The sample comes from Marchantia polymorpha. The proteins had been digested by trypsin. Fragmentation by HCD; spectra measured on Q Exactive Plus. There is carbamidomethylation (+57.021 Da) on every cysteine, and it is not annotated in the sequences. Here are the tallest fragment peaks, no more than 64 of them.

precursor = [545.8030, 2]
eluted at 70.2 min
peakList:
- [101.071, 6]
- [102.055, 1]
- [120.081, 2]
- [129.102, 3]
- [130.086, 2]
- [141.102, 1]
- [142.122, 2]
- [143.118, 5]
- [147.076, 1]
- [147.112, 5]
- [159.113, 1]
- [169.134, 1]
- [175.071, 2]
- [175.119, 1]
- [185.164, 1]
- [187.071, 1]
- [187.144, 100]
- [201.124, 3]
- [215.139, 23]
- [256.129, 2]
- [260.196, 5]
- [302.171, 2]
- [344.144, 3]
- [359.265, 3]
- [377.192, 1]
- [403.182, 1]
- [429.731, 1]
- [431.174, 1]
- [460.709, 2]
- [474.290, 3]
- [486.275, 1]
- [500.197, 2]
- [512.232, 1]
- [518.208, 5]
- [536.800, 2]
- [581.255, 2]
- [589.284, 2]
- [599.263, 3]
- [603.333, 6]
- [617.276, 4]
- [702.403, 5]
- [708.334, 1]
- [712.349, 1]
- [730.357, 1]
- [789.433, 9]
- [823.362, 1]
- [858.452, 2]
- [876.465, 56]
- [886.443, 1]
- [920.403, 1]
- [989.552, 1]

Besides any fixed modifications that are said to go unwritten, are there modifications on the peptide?
No, none.

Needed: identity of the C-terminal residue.
Lysine (K).

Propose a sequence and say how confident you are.
1. TLSSVEDVLK [99%]

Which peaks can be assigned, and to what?
imm E: 102.055
y1-H2O: 129.102
y1-NH3: 130.086
internal-SS-CO: 147.076
y1: 147.112
internal-SS: 175.071
a2: 187.144
internal-LS: 201.124
b2: 215.139
y2: 260.196
b3: 302.171
internal-VED: 344.144
y3: 359.265
internal-SSVE: 403.182
y8-H2O++: 429.731
internal-SVED: 431.174
y4: 474.290
y9-H2O++: 486.275
p-H2O++: 536.800
y5: 603.333
y6: 702.403
y7: 789.433
y8-H2O: 858.452
y8: 876.465
y9: 989.552